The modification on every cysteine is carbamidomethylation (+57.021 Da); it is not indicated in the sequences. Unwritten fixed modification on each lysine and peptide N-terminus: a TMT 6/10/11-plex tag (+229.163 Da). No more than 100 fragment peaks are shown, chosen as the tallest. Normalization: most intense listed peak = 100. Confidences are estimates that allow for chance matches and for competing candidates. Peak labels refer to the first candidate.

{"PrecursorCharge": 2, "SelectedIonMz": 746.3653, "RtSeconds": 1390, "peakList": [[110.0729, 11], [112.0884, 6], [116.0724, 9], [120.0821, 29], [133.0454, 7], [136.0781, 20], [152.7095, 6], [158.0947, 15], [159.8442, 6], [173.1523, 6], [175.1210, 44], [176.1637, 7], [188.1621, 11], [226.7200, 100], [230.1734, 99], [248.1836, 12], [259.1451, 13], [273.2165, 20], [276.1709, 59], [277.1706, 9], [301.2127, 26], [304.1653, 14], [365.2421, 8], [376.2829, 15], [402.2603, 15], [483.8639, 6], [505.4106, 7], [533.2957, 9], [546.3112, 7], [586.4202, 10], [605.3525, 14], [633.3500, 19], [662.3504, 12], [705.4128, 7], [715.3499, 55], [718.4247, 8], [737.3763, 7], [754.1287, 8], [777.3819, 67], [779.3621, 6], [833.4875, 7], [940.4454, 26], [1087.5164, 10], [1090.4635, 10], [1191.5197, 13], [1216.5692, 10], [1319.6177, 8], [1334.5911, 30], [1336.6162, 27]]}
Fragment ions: 175.1210 [y1] | 276.1709 [y2] | 715.3499 [y5] | 1090.4635 [y8] | 1191.5197 [y9] | 301.2127 [b1] | 402.2603 [b2] | 533.2957 [b3] | 662.3504 [b4] | 777.3819 [b5] | 940.4454 [b6] | 1087.5164 [b7] | 1216.5692 [b8] | 158.0947 [y1-NH3] | 259.1451 [y2-NH3] | 273.2165 [a1] | 737.3763 [p-H2O 2+] | 112.0884 [immonium R-NH3] | 120.0821 [immonium F] | 136.0781 [immonium Y] | 230.1734 [intact tag] | 277.1706 [y2 isotope]
Candidate sequences: {"ATMEDYFETR": 0.99}
Formula: C62[13C]4H99N14[15N]O22S
Calculated mass: 1490.6914 Da
Intensity explained: 60%
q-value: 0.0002
Order not fixed by the main ion series: none

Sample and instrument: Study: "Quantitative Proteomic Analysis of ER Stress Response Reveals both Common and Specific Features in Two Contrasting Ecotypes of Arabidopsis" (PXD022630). Origin (species): Arabidopsis thaliana. Experimental condition: material: whole seedlings. Proteins were cut into peptides with trypsin. Run on Q Exactive, fragmented with HCD.